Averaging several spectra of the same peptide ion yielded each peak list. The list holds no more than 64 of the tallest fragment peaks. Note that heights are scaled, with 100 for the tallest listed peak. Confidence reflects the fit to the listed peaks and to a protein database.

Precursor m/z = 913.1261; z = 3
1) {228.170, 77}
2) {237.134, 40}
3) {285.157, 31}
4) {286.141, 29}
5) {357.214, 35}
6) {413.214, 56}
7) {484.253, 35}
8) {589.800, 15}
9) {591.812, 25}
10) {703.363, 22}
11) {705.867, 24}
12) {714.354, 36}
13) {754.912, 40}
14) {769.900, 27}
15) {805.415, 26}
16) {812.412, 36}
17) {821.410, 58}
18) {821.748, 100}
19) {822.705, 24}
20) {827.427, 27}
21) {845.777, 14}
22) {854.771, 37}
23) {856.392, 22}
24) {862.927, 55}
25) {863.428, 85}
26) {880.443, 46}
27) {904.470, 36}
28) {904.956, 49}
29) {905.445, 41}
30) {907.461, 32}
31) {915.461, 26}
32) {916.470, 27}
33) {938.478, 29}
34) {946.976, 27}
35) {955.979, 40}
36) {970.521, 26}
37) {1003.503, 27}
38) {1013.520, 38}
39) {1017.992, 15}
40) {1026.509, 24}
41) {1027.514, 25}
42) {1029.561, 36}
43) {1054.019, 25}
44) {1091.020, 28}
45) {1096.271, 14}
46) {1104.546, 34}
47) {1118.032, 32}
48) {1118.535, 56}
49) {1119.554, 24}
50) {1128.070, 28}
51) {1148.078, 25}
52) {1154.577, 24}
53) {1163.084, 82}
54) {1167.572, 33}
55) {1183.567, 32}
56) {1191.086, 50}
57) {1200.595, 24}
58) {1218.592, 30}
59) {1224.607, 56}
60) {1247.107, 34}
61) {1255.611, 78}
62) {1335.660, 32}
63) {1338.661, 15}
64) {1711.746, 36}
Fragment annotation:
| m/z | ion |
|---|---|
| 413.214 | y4 |
| 484.253 | y5 |
| 827.427 | y8 |
| 1013.520 | y10 |
| 1026.509 | y19++ |
| 1091.020 | y20++ |
| 1191.086 | y22++ |
| 1255.611 | y23++ |
| 228.170 | b2 |
| 357.214 | b3 |
| 591.812 | b10++ |
| 705.867 | b12++ |
| 769.900 | b13++ |
| 805.415 | b14++ |
| 862.927 | b15++ |
| 955.979 | b17++ |
| 1163.084 | b21++ |
| 1017.992 | y19-NH3++ |
| 1247.107 | y23-NH3++ |
| 946.976 | b17-H2O++ |
| 1003.503 | b18-H2O++ |
| 1154.577 | b21-NH3++ |
| 907.461 | precursor-NH3+++ |
| 237.134 | internal HV |
| 286.141 | internal ADV |
| 863.428 | b15++ isotope |
Leading candidate: VKESLEQRPDVEQADVSITEAHVTG (near certain)
Mods: none | Calculated mass: 2736.3566 Da | Organism: Escherichia coli

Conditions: Sample origin: Escherichia coli. The experiment used HCD for fragmentation.